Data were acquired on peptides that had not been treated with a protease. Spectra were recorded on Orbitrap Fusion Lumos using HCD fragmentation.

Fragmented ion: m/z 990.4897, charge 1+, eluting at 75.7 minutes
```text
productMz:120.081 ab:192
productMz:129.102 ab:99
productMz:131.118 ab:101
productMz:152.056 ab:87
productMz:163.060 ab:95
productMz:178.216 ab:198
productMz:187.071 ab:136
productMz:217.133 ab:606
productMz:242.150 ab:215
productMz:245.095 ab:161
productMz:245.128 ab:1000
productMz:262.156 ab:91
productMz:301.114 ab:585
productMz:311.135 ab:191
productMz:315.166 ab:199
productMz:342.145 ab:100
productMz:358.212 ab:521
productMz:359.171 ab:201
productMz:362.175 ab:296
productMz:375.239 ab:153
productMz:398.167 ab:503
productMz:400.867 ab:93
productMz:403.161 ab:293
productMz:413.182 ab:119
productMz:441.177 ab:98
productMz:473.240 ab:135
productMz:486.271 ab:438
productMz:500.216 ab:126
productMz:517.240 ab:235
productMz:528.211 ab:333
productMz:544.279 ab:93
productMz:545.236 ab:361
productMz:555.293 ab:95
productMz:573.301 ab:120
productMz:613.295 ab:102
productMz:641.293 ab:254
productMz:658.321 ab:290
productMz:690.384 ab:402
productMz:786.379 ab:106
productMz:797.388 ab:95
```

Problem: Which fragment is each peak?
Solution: 690.384 y6 | 187.071 b2 +DA | 301.114 b3 +N | 398.167 b4 +P | 545.236 b5 +F | 658.321 b6 +L | 786.379 b7 +Q | 315.166 y3-H2O | 528.211 b5-NH3 | 641.293 b6-NH3 | 517.240 a5 | 358.212 int PFL | 359.171 int NPF | 486.271 int PFLQ | 573.301 int PFLQS | 120.081 F immonium

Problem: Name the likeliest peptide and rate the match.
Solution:
- DANPFLQSV [0.99]

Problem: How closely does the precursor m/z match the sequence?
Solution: Theory gives m/z 990.4891; the error is then +0.6 ppm.

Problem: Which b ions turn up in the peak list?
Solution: b2, b3, b4, b5, b6 and b7.

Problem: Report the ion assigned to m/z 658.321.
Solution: You are looking at b6 at m/z 658.321, which corresponds to the first 6 residues (DANPFL), charge 1+.

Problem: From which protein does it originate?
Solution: Mediator of RNA polymerase II transcription subunit 15 (MED15, Q96RN5), residues 744 to 752.